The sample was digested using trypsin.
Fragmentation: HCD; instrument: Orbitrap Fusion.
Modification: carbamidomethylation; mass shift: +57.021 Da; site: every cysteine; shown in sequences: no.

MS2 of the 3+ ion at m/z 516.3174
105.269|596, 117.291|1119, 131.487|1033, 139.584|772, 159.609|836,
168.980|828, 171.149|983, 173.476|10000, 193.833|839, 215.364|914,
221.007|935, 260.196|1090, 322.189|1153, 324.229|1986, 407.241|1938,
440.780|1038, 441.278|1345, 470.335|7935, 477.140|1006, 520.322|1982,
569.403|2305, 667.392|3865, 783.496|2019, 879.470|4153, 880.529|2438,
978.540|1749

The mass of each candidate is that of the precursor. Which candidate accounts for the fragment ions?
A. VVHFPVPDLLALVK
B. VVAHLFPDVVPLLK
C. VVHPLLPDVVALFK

B.

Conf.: near certain, 99%
Ions assigned: 171.149 is a(2); 260.196 is y(2); 322.189 is internal-AHL; 324.229 is internal-PLL; 407.241 is b(4); 440.780 is y(8)(2+); 470.335 is y(4); 520.322 is b(5); 569.403 is y(5); 667.392 is b(6); 783.496 is y(7); 879.470 is b(8); 978.540 is b(9)